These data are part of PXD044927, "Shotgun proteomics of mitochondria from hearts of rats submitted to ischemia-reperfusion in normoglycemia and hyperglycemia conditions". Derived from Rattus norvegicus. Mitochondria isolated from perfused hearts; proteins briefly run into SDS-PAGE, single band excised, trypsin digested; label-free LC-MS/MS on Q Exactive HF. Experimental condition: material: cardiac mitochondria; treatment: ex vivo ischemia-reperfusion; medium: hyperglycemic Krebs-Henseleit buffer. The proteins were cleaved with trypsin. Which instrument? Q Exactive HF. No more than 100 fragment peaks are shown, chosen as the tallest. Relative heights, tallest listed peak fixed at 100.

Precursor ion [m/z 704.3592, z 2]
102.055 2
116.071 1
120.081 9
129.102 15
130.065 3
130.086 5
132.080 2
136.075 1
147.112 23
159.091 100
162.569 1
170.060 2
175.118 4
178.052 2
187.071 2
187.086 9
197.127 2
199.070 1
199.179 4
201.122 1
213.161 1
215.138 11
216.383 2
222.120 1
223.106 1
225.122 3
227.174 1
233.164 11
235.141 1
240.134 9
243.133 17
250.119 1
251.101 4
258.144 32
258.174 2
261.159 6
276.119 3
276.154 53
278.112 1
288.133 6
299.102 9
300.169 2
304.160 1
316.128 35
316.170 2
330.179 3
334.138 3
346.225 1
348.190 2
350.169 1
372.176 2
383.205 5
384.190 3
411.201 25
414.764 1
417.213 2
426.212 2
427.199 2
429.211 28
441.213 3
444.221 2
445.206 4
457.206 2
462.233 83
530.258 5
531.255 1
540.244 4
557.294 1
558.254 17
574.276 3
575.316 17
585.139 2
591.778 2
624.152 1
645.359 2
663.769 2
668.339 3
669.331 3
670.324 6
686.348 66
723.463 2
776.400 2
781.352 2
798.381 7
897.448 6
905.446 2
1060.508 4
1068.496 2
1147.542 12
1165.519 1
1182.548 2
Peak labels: y1 +R = 175.12; y2 +E = 304.16; y3 +H = 441.21; y5 +TQ = 670.32; y6 +Q = 798.38; y7 +V = 897.45; y8 +Y = 1060.51; y9 +S = 1147.54; y9^2+ = 574.28; b2 +FL = 261.16; b3 +S = 348.19; y6-NH3 = 781.35; b3-H2O = 330.18; a2 = 233.16; imm. E = 102.06; imm. F = 120.08; imm. Y = 136.08
Possible peptides:
1) FLSYVQTQHER, fairly high, 90%
Modifications: none; Chemical formula: C63H94N18O19; Calculated monoisotopic mass: 1406.6943 Da; Matched intensity: 11%; Bond coverage: 8 of 10; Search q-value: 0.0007; Observed mass: 1406.704 Da; Residues the ladder does not order: F1-L2, T7-Q8